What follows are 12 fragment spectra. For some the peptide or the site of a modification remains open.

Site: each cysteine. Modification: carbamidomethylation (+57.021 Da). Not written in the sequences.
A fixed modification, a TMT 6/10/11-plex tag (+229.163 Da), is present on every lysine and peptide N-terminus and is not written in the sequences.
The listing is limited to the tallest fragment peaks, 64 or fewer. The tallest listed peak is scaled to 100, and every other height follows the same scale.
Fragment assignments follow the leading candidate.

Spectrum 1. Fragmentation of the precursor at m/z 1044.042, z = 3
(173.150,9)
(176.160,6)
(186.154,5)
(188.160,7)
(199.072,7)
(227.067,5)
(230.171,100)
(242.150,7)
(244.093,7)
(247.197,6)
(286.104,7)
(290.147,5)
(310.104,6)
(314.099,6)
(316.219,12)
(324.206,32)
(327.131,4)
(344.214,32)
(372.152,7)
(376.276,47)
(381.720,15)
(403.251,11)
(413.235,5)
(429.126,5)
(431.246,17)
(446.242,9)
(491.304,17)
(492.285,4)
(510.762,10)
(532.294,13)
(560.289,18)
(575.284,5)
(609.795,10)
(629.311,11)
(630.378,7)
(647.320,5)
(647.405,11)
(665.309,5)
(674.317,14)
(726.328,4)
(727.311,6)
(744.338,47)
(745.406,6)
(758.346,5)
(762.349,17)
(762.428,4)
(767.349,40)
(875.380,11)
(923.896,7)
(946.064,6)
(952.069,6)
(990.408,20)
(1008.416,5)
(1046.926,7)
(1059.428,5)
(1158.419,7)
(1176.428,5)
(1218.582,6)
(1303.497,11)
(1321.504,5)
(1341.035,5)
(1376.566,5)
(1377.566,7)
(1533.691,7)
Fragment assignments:
230.171 cleaved tag
316.219 a1
324.206 y3²⁺
344.214 b1
376.276 y1
381.720 y4²⁺
403.251 a2
413.235 b2-H2O
431.246 b2
446.242 y5²⁺
491.304 y2
510.762 y6²⁺
532.294 a3
560.289 b3
575.284 y7²⁺
609.795 y8-H3PO4²⁺
629.311 b4-H3PO4
630.378 y3-NH3
647.405 y3
674.317 y9-H3PO4²⁺
744.338 b5-H3PO4
745.406 y4-NH3
762.428 y4
767.349 y11-H3PO4²⁺
875.380 b6-H3PO4
990.408 b7-H3PO4
1218.582 y8-H3PO4
1533.691 y11-H3PO4
Ranked matches:
- NSES(+79.97)DMDS(+79.97)EDGEES(+79.97)EEEDRDK, confident
Formula: C106[13C]8H181N28[15N]2O64P3S | Protein: Myb-binding protein 1A (Mybbp1a, Q7TPV4) | Position in protein: 729-749 | Order taken from the database: S4-S14

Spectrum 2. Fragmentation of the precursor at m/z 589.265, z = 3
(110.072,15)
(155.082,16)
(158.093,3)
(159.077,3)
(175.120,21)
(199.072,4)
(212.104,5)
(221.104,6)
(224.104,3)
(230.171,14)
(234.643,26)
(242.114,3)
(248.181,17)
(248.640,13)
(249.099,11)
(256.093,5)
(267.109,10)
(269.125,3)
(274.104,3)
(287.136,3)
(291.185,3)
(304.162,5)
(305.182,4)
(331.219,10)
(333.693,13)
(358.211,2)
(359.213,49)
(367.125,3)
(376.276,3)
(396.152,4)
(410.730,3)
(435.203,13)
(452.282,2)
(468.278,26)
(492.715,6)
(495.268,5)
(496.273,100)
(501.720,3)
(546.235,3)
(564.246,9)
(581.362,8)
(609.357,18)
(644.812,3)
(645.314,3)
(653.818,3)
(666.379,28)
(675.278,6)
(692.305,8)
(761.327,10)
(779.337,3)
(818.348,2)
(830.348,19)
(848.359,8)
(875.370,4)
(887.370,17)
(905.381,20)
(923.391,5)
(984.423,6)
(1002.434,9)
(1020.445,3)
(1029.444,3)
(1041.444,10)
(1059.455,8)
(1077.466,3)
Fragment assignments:
110.072 imm. H
155.082 internal GP
158.093 y1-NH3
175.120 y1
212.104 internal GPG
230.171 cleaved tag
248.640 b2²⁺
287.136 y2-NH3
304.162 y2
305.182 b3²⁺
331.219 a1
333.693 b4²⁺
359.213 b1
410.730 b6²⁺
435.203 y3
468.278 a2
496.273 b2
501.720 y9-H3PO4²⁺
546.235 y4-H2O
564.246 y4
581.362 a3
609.357 b3
666.379 b4
675.278 y5-NH3
692.305 y5
761.327 y6-H2O
779.337 y6
848.359 y7-H3PO4
905.381 y8-H3PO4
1002.434 y9-H3PO4
1059.455 y10-H3PO4
Ranked matches:
- EHLGPGS(+79.97)SQEMER, possible
- EHLGPGSS(+79.97)QEMER, possible
The doubt is over which residue is modified.
Protein: Secretogranin-2 (Scg2, Q03517) | Position in protein: 549-561

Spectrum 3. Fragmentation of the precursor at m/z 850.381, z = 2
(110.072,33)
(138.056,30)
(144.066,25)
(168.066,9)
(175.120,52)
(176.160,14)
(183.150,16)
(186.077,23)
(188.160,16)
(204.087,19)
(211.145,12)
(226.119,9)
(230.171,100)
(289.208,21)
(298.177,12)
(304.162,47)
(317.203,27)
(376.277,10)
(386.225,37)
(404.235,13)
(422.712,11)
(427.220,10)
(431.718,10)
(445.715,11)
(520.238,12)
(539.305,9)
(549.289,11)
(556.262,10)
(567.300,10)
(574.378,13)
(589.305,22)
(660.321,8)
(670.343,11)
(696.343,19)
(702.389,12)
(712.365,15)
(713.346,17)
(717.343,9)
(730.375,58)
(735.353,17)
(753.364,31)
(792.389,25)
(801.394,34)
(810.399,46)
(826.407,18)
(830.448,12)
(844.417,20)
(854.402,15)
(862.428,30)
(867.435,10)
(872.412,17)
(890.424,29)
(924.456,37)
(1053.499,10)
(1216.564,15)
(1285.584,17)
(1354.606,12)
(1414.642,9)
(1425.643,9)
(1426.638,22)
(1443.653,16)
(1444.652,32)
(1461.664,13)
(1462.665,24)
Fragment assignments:
110.072 imm. H
175.120 y1
230.171 cleaved tag
289.208 a1
298.177 internal PLS
304.162 y2
317.203 b1
386.225 b2-H3PO4
427.220 internal PLSE
520.238 y4
549.289 b3-H3PO4
556.262 internal PLSEE
712.365 y6-H2O
713.346 y6-NH3
730.375 y6
735.353 b5-H3PO4
801.394 prec-H3PO4²⁺
867.435 y7
872.412 b6-H3PO4
924.456 y8
1053.499 y9
1216.564 y10
1285.584 y11-H3PO4
Ranked matches:
- SS(+79.97)YEGHPLSEER, confident
Formula: C66[13C]4H108N18[15N]O28P | Protein: Secretogranin-1 (Chgb, P16014) | Position in protein: 300-311 | Order taken from the database: P7-L8, S9-E10

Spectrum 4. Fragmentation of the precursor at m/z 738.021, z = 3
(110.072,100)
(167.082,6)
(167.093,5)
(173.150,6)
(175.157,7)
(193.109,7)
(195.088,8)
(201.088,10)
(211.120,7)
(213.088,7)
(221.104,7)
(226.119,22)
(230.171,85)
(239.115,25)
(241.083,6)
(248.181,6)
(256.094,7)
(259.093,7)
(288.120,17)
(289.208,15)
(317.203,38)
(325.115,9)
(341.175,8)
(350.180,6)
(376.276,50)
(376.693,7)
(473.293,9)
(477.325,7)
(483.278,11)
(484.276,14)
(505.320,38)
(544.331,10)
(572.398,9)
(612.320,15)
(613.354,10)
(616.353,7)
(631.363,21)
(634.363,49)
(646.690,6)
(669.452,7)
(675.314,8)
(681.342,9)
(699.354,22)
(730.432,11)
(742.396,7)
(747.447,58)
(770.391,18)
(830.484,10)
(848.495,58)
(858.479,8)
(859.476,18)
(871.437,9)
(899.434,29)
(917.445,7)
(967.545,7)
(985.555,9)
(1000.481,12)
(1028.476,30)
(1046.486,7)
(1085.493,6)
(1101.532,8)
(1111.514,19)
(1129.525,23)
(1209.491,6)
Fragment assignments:
110.072 imm. H
201.088 internal AE
211.120 internal TH-CO
221.104 internal TH-H2O
230.171 cleaved tag
239.115 internal TH
241.083 internal EE-H2O
259.093 internal EE
288.120 internal ESA
289.208 a1
317.203 b1
376.276 y1
483.278 b3-H3PO4
484.276 y6-H2O²⁺
505.320 y2
612.320 b4-H3PO4
616.353 y3-H2O
634.363 y3
699.354 b5-H3PO4
747.447 y4
770.391 b6-H3PO4
830.484 y5-H2O
848.495 y5
899.434 b7-H3PO4
967.545 y6-H2O
985.555 y6
1028.476 b8-H3PO4
1129.525 b9-H3PO4
1209.491 b9-H2O
Ranked matches:
- SPS(+79.97)ESAEETHTLEEK, possible
- SPSES(+79.97)AEETHTLEEK, unlikely
The doubt is over which residue is modified.
Protein: Ran-binding protein 3 (Ranbp3, Q9CT10) | Position in protein: 146-160

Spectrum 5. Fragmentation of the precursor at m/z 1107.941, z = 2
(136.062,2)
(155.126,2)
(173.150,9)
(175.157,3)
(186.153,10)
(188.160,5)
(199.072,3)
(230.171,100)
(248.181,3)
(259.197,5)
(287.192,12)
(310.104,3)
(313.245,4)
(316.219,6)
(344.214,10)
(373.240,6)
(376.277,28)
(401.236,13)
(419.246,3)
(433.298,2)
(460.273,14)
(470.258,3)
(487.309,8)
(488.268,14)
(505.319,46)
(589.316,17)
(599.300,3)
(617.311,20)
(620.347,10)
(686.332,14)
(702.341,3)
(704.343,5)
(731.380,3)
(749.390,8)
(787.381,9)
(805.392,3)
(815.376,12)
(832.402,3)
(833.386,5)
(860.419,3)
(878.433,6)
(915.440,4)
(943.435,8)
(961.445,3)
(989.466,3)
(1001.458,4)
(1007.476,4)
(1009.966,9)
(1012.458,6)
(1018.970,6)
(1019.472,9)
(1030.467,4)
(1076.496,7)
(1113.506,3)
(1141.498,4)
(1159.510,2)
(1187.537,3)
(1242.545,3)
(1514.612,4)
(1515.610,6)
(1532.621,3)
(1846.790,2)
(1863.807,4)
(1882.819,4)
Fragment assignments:
230.171 cleaved tag
259.197 a1
287.192 b1
316.219 a2
344.214 b2
373.240 a3
376.277 y1
401.236 b3
460.273 a4
470.258 b4-H2O
487.309 y2-H2O
488.268 b4
505.319 y2
589.316 a5
599.300 b5-H2O
617.311 b5
620.347 y3
686.332 b6-H3PO4
731.380 y4-H2O
749.390 y4
815.376 b7-H3PO4
860.419 y5-H2O
878.433 y5
943.435 b8-H3PO4
989.466 y6-H2O
1007.476 y6
1076.496 y7-H3PO4
Ranked matches:
- GGGSES(+79.97)EQS(+79.97)EEEDEK, confident
Formula: C76[13C]8H135N19[15N]2O44P2 | Protein: AP-3 complex subunit beta-2 (Ap3b2, Q9JME5) | Position in protein: 728-742 | Order taken from the database: S6-S9

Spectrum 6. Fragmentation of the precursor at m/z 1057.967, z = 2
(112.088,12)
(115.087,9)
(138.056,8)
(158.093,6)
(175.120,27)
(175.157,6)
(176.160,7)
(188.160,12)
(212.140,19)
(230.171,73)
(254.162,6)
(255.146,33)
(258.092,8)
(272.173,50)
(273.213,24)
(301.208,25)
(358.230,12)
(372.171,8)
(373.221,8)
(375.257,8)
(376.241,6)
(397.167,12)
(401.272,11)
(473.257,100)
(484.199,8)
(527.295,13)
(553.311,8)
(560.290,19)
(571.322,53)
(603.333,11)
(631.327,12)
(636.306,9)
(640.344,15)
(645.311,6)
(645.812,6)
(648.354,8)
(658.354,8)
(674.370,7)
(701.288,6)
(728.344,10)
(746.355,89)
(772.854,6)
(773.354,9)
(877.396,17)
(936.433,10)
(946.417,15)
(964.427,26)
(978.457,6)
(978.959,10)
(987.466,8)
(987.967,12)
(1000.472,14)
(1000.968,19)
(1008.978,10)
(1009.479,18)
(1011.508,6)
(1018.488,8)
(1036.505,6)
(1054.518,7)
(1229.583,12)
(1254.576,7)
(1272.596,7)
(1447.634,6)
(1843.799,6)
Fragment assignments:
112.088 imm. R-NH3
158.093 y1-NH3
175.120 y1
230.171 cleaved tag
254.162 y2-H2O
255.146 y2-NH3
258.092 internal PC
272.173 y2
273.213 a1
301.208 b1
358.230 b2
373.221 y3
473.257 b3
553.311 y5-H2O
560.290 b4
571.322 y5
603.333 a5
631.327 b5
636.306 y11-H3PO4²⁺
640.344 y6-H3PO4
728.344 b6-H2O
746.355 b6
772.854 y14-H3PO4²⁺
773.354 y14-H3PO4²⁺ 13C
877.396 b7
936.433 a8
946.417 b8-H2O
964.427 b8
1008.978 prec-H3PO4²⁺
1009.479 prec-H3PO4²⁺ 13C
Ranked matches:
- AGDSADMSPCRS(+79.97)PTTPR, possible
- AGDSADMS(+79.97)PCRSPTTPR, unlikely
The doubt is over which residue is modified.
Protein: Ras-specific guanine nucleotide-releasing factor 2 (Rasgrf2, P70392) | Position in protein: 794-810

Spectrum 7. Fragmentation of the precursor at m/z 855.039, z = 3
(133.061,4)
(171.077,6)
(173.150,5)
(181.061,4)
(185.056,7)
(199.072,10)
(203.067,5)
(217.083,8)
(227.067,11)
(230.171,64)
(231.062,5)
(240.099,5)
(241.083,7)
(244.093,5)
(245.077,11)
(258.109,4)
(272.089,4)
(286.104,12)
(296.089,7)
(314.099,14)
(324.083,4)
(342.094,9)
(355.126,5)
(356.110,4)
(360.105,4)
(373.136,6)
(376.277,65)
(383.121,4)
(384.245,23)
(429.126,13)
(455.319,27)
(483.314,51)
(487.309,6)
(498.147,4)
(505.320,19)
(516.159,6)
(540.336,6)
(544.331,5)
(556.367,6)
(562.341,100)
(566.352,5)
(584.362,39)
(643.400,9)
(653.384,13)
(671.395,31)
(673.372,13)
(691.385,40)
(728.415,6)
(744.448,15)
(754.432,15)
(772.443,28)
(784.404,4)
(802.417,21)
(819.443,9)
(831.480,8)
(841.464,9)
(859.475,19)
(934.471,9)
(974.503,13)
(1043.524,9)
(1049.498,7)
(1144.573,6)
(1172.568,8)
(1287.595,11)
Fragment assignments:
185.056 internal SD-H2O
203.067 internal SD
217.083 internal ED-CO
227.067 internal ED-H2O
230.171 cleaved tag
231.062 internal DD
240.099 internal QE-H2O
244.093 internal DQ
245.077 internal ED
258.109 internal QE
342.094 internal DED-H2O
355.126 internal DQE-H2O
360.105 internal DED
373.136 internal DQE
376.277 y1
384.245 b2
455.319 a3
483.314 b3
487.309 y2-H2O
505.320 y2
544.331 y3-H2O
556.367 a4
562.341 y3
566.352 b4-H2O
584.362 b4
643.400 a5
653.384 b5-H2O
671.395 b5
673.372 y4-H2O
691.385 y4
744.448 a6
754.432 b6-H2O
772.443 b6
802.417 y5-NH3
819.443 y5
831.480 a7
841.464 b7-H2O
859.475 b7
934.471 y6
974.503 b8
1043.524 b9-H3PO4
1049.498 y7
1172.568 b10-H3PO4
1287.595 b11-H3PO4
Ranked matches:
- PGVTSTSDS(+79.97)EDEDDQEGEK, confident
Formula: C94[13C]8H162N23[15N]2O49P | Protein: PC4 and SFRS1-interacting protein (Psip1, Q99JF8) | Position in protein: 266-284 | Order taken from the database: P1-G2, S9-E12

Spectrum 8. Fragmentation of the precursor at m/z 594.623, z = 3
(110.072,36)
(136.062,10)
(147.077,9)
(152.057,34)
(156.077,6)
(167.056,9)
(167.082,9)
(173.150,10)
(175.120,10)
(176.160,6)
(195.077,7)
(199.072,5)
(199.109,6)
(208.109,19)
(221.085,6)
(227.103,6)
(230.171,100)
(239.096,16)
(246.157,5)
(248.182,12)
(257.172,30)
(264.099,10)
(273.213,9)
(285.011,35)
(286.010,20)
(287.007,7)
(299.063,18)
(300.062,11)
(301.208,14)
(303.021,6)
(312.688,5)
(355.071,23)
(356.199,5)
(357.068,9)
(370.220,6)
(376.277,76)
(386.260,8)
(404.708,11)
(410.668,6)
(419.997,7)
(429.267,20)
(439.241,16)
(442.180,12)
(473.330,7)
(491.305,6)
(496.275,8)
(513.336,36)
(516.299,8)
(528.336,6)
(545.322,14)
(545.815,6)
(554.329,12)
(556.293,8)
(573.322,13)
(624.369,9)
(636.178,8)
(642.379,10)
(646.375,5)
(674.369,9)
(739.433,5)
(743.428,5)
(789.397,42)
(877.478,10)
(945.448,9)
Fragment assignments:
110.072 imm. H
230.171 cleaved tag
257.172 y2²⁺
273.213 a1
301.208 b1
312.688 y3-H2O²⁺
370.220 y4²⁺
376.277 y1
429.267 b2
513.336 y2
516.299 b3
545.322 a4
556.293 b4-NH3
573.322 b4
624.369 y3-H2O
642.379 y3
646.375 a5
674.369 b5
739.433 y4
789.397 b6
945.448 b8-H3PO4
Ranked matches:
- AQSGTDSS(+79.97)PEHK, likely
- AQSGTDS(+79.97)SPEHK, unlikely
The doubt is over which residue is modified.
Protein: Serine/arginine repetitive matrix protein 2 (Srrm2, Q8BTI8) | Position in protein: 1570-1581

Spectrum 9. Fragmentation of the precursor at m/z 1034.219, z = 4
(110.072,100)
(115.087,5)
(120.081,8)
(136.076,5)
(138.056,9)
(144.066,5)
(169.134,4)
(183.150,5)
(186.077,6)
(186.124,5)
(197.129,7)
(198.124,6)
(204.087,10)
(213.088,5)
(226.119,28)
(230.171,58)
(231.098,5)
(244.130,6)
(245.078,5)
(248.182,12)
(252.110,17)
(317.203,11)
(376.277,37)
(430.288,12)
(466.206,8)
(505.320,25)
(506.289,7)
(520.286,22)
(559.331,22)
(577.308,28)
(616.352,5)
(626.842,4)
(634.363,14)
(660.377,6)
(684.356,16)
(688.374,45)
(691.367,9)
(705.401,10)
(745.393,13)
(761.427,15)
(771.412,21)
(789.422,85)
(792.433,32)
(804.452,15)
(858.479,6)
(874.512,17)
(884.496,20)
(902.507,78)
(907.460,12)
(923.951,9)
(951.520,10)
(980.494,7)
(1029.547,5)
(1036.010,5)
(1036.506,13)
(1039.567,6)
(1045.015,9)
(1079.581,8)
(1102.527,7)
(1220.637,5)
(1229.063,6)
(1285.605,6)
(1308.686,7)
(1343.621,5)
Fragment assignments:
110.072 imm. H
213.088 internal ET-H2O
230.171 cleaved tag
231.098 internal ET
245.078 internal DE
252.110 internal HN
317.203 b1
376.277 y1
430.288 b2
466.206 internal HNVD
505.320 y2
520.286 b7²⁺
559.331 b3
577.308 b8²⁺
616.352 y3-H2O
626.842 b9²⁺
634.363 y3
660.377 a4
684.356 b10²⁺
688.374 b4
705.401 y4
761.427 a5
771.412 b5-H2O
789.422 b5
792.433 y5
874.512 a6
884.496 b6-H2O
902.507 b6
907.460 y6
923.951 y14²⁺
980.494 y15²⁺
1036.010 y16-H2O²⁺
1036.506 y7
1039.567 b7
1045.015 y16²⁺
1102.527 y17²⁺
1343.621 b21-H3PO4²⁺
Ranked matches:
- SLEETLHNVDLS(+79.97)S(+79.97)DDELPRDEEALEDSAEEK selected as M+1, confident
Formula: C160[13C]8H270N40[15N]2O74P2 | Protein: Caveolae-associated protein 2 (Cavin2, Q63918) | Position in protein: 192-222 | Order taken from the database: L11-D14, P18-L24

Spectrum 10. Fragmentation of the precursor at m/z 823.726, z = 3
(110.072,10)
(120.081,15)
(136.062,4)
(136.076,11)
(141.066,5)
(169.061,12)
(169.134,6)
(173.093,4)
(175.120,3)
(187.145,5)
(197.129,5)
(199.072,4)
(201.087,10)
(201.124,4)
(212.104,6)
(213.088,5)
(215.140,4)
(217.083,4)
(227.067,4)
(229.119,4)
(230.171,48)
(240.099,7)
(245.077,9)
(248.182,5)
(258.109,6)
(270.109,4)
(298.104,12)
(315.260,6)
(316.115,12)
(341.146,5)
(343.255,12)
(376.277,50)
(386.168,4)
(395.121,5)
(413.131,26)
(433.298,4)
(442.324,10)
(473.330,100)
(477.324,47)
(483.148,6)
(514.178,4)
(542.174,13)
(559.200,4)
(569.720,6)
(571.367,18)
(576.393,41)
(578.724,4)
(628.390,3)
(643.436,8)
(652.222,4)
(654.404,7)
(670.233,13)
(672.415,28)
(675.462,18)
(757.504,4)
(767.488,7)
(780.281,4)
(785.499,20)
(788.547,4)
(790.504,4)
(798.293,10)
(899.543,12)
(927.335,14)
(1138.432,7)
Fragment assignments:
120.081 imm. F
230.171 cleaved tag
315.260 a1
343.255 b1
376.277 y1
442.324 b2
473.330 y2
571.367 b3
643.436 y4
654.404 b4-H2O
672.415 b4
757.504 a5
767.488 b5-H2O
785.499 b5
790.504 y5
899.543 b6
Ranked matches:
- IVETINSDS(+79.97)DS(+79.97)EFGIPK, unlikely
- IVETINS(+79.97)DS(+79.97)DSEFGIPK, unlikely
- IVETINS(+79.97)DSDS(+79.97)EFGIPK, unlikely
The doubt is over which residue is modified.
Protein: DNA topoisomerase 2-beta (Top2b, Q64511) | Position in protein: 1503-1519

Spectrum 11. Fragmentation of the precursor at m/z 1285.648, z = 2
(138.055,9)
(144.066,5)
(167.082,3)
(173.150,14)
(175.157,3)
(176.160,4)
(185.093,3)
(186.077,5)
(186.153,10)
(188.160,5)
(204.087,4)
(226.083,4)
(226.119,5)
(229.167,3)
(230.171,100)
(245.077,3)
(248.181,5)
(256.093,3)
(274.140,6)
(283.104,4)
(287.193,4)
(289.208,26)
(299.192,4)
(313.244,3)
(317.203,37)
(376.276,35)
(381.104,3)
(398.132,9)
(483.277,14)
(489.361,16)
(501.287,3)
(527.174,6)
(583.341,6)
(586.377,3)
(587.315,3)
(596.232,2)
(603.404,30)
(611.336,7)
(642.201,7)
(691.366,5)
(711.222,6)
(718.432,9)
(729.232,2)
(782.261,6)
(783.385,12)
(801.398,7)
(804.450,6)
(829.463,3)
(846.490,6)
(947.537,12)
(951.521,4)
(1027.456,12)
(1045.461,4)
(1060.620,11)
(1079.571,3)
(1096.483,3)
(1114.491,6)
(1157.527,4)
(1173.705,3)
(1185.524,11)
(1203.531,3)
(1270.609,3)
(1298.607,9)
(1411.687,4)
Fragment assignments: none
Ranked matches: unknown

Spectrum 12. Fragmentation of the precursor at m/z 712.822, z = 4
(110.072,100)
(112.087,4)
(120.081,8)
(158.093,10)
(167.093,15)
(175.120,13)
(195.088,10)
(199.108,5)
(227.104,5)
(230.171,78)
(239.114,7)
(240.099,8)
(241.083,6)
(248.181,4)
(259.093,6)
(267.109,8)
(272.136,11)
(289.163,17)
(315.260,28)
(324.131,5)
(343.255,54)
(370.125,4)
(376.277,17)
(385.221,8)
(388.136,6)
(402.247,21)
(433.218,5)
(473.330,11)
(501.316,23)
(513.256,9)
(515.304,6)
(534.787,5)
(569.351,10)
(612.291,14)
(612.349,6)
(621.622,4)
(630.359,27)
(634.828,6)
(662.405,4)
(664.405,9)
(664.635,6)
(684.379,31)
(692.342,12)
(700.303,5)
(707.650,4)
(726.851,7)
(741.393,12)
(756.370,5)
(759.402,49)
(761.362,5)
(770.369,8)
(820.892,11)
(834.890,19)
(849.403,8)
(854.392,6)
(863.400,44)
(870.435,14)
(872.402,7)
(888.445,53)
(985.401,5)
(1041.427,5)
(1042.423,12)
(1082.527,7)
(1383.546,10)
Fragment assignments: none
Ranked matches: no peptide assigned

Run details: The biological source of the sample is Mus musculus. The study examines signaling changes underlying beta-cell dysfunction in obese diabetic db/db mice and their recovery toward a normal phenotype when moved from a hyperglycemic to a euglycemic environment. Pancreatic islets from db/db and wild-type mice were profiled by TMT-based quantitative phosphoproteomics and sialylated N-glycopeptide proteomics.